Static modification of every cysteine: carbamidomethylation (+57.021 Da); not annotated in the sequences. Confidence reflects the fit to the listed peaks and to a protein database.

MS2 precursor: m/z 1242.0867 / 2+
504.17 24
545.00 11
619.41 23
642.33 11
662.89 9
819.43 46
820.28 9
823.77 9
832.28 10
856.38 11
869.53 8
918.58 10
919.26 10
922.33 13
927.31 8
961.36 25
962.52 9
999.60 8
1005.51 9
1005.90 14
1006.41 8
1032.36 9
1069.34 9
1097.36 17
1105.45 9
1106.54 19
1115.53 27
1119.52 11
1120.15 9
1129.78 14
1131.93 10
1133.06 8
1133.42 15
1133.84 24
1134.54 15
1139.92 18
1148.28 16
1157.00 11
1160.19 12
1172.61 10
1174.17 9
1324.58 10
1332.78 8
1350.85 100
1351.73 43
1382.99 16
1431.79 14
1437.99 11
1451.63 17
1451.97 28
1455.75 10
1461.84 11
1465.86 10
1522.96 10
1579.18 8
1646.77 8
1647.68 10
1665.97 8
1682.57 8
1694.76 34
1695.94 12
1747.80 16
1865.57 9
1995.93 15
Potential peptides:
  VSSLTGDEGDATPFTSVTVDEISR | 0.99
PTMs: none | Mass error: -4.9 ppm | Share of listed intensity explained: 53% | Backbone bonds with an ion: 11 of 23 | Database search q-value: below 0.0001 | Protein match: DNA-directed RNA polymerase subunit beta (AB1Y20_023447, A0AB34JGV6) | Position in protein: 983-1006
Peaks accounted for:
- 504.17: y4
- 619.41: y5
- 819.43: y7
- 918.58: y8
- 1005.51: y9
- 1106.54: y10
- 1350.85: y12
- 1451.97: y13
- 1522.96: y14
- 1694.76: y16
- 1995.93: y19
- 961.36: b10
- 1032.36: b11
- 1133.42: b12
- 1332.78: y12-H2O
- 642.33: b7-H2O
- 1115.53: b12-H2O
- 1646.77: b17-H2O
- 1747.80: b18-H2O
- 1105.45: y21++ or a12
- 820.28: y7 iso1
- 962.52: b10 iso1
- 1351.73: y12 iso1
- 1695.94: y16 iso1

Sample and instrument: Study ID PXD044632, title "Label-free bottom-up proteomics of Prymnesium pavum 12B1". The analysed material came from Prymnesium parvum. Conditions of this sample: strain: 12B1; material: lyophilized cell pellet; extract: tryptic peptides (urea/SDS lysate). The proteins had been digested by trypsin. Spectra were recorded on Orbitrap Fusion using CID fragmentation. Fragment tolerance: 0.5 m/z.